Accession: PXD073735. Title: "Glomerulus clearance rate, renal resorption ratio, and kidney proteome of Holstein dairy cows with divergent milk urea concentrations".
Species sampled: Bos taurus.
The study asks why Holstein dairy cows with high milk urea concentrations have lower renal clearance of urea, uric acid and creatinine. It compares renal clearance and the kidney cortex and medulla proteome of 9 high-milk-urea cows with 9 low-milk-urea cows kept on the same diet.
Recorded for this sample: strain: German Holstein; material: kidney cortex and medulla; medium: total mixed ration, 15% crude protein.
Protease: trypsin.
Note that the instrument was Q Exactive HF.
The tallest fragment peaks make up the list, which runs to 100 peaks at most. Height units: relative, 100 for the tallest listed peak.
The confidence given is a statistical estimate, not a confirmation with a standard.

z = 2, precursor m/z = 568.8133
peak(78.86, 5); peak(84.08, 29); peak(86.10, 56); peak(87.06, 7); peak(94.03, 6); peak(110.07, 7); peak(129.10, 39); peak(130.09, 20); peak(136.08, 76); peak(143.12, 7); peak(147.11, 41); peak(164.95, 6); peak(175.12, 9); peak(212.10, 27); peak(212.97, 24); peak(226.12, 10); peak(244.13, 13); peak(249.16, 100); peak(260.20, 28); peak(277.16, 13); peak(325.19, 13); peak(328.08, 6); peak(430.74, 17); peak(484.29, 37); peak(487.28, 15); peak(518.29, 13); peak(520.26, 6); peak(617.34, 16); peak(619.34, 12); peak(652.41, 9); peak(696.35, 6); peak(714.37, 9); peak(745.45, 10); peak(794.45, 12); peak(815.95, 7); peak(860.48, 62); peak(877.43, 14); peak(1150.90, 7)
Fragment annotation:
| m/z | ion |
|---|---|
| 84.08 | K-17 immonium |
| 86.10 | L/I immonium |
| 129.10 | y(1)-18 |
| 130.09 | y(1)-17 |
| 136.08 | Y immonium |
| 147.11 | y(1) |
| 244.13 | int(DK) |
| 249.16 | a(2) |
| 260.20 | y(2) |
| 277.16 | b(2) |
| 430.74 | y(7)(2+) |
| 487.28 | y(8)(2+) |
| 518.29 | y(4) |
| 617.34 | y(5) |
| 619.34 | b(5) |
| 745.45 | y(6) |
| 860.48 | y(7) |
| 877.43 | b(7) |
ID: YIDKVEELK
Reliability: 99%
Precursor mass error: -0.4 ppm; Share of listed intensity explained: 72%; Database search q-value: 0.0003; Precursor neutral mass: 1135.612 Da; Residues the ladder does not order: none